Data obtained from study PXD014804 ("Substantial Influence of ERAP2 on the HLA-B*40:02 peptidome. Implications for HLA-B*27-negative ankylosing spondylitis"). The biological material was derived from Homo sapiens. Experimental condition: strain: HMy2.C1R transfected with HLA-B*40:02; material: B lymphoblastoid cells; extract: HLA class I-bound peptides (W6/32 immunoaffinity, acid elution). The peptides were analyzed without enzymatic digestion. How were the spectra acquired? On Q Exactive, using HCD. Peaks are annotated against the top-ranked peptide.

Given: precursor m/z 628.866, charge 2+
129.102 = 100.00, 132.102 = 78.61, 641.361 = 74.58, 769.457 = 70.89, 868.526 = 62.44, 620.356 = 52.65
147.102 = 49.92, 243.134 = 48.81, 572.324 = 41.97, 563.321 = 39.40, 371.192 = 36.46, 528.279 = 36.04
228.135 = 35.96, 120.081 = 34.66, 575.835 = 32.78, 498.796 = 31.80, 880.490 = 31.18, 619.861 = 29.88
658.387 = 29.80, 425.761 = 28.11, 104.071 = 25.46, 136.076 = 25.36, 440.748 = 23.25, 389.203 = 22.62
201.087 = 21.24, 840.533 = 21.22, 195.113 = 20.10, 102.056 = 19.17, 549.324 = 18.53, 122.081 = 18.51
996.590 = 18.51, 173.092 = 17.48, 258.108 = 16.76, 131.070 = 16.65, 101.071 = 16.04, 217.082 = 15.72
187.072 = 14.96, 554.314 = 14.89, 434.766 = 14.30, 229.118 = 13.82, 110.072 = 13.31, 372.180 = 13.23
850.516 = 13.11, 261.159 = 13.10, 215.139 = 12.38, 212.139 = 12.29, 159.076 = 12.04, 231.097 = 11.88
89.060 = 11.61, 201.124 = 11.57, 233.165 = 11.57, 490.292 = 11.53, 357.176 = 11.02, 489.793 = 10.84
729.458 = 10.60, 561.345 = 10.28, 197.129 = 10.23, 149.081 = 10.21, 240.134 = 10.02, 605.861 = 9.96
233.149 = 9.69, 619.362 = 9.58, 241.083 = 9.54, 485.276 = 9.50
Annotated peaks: 132.102 (y1); 389.203 (y3); 729.458 (y6); 528.279 (b4); 641.361 (b5); 769.457 (b6); 868.526 (b7); 434.766 (b7++); 996.590 (b8); 498.796 (b8++); 563.321 (b9++); 243.134 (y2-H2O); 371.192 (y3-H2O); 372.180 (y3-NH3); 850.516 (b7-H2O); 425.761 (b7-H2O++); 489.793 (b8-H2O++); 554.314 (b9-H2O++); 840.533 (a7); 619.861 (precursor-H2O++); 620.356 (precursor-NH3++); 228.135 (internal VQ); 258.108 (internal QE); 357.176 (internal VQE); 485.276 (internal KVQE); 101.071 (imm Q); 102.056 (imm E); 490.292 (b8-H2O++ 13C)
Possible identities:
1. RELELKVQEL - 99%
Intensity explained: 53%
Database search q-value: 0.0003
Neutral mass: 1255.717 Da
Order not fixed by the main ion series: R1-E4